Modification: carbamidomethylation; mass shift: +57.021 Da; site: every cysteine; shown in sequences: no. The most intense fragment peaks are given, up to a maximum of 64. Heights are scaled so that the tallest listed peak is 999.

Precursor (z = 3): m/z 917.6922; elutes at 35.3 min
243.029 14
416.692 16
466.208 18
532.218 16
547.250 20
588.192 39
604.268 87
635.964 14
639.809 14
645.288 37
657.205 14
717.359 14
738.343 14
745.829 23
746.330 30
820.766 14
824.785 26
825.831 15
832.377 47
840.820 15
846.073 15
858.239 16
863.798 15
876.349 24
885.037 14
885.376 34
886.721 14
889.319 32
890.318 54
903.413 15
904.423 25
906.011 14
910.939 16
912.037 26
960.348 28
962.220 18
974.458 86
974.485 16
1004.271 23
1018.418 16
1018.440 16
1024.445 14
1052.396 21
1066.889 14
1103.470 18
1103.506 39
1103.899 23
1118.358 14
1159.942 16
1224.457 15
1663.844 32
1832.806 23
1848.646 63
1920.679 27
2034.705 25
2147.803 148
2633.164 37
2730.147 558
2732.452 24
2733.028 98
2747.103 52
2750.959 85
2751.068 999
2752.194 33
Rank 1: RS(ph)AS(ph)PDDDLGSSNWEAADLGNEER
Confidence in the match: 65%
Other possibilities: RSAS(ph)PDDDLGS(ph)SNWEAADLGNEER (prob. 20%); RSAS(ph)PDDDLGSS(ph)NWEAADLGNEER (prob. 5%)
The site of the modification is ambiguous.
Protein's organism: Homo sapiens; Measured neutral mass: 2750.055 Da
Matched peaks (first sequence): {"precursor": 2751.07, "b19": 2147.80, "y5": 604.27, "y9": 974.46, "b16": 1848.65, "y7": 832.38, "y10": 1103.51, "y11(2+)": 645.29, "precursor-H3PO4(3+) isotope": 885.38, "b15(2+)": 889.32, "y13(2+) isotope": 746.33, "b17(2+)": 960.35, "b14(2+)": 824.79, "b18": 2034.71, "b8": 1004.27, "y13(2+)": 745.83, "y4": 547.25, "b21(2+)": 1159.94, "y7(2+)": 416.69, "y8": 903.41, "b22(2+)": 1224.46, "precursor-H3PO4(3+)": 885.04, "y6": 717.36}

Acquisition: Source species: Homo sapiens. Conditions of this sample: strain: HEK293T; material: cell lysate; extract: TiO2 phosphopeptide enrichment; genotype: GFP only (control). Digestion of the proteins employed trypsin.